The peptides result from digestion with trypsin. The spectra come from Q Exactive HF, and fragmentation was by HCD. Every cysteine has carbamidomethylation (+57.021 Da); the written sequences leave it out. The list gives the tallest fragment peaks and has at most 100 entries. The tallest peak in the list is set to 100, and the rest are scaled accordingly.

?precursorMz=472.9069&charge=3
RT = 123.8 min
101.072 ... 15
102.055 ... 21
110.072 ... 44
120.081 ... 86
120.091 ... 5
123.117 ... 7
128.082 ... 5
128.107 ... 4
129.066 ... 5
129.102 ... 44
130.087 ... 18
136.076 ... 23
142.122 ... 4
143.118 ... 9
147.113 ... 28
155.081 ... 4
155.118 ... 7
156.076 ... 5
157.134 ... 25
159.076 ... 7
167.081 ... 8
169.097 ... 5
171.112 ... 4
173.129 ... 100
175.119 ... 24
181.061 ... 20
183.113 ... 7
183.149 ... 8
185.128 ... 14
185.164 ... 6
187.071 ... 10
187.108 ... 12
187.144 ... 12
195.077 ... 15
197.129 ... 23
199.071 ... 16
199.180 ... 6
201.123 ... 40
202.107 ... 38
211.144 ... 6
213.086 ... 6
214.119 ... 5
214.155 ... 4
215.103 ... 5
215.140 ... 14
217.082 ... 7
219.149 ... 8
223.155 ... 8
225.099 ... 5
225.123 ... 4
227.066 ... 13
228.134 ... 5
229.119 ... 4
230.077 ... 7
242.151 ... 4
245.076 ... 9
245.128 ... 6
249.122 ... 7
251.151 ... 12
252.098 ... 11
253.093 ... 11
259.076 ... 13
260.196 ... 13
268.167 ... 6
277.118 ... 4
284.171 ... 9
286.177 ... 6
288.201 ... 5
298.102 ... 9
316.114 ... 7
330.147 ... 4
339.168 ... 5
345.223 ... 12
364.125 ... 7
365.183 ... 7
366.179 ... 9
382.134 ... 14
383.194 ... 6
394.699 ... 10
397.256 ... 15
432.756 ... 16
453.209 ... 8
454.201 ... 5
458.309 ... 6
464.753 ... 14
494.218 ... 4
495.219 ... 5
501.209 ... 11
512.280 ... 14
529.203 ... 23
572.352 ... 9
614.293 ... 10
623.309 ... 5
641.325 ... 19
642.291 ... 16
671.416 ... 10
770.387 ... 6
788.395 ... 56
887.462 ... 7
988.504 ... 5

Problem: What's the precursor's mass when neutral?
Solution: 1415.699 Da, i.e. (m/z − 1.00728) × 3.

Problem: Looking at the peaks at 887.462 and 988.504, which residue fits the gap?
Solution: Taking the difference yields 101.042, in agreement with threonine (T), residue mass 101.048.

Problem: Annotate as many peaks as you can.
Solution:
102.055 → a1
110.072 → H immonium
120.081 → F immonium
129.102 → y1-H2O
130.087 → y1-NH3
147.113 → y1
217.082 → a2
227.066 → b2-H2O
245.076 → b2
260.196 → y2
268.167 → int(ALT-H2O)
286.177 → int(ALT)
298.102 → b3-H2O
316.114 → b3
364.125 → int(EDH-H2O)
366.179 → int(DHI)
382.134 → int(EDH)
394.699 → y6(2+)
397.256 → y3
495.219 → int(EDHI)
512.280 → y4
529.203 → int(FEDH)
623.309 → y5-H2O
641.325 → y5
770.387 → y6-H2O
788.395 → y6
887.462 → y7
988.504 → y8

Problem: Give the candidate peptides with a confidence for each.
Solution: EDALTVFEDHIK
Est. probability: 99%

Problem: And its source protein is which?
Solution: WW domain-containing protein ZK1098.1 (prp-40, P34600, Caenorhabditis elegans), residues 410 to 421.

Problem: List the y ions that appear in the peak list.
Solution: y1, y2, y3, y4, y5, y6, y7 and y8.

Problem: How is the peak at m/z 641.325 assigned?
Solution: That's y5 at m/z 641.325, in other words the last 5 residues (EDHIK), charge 1+.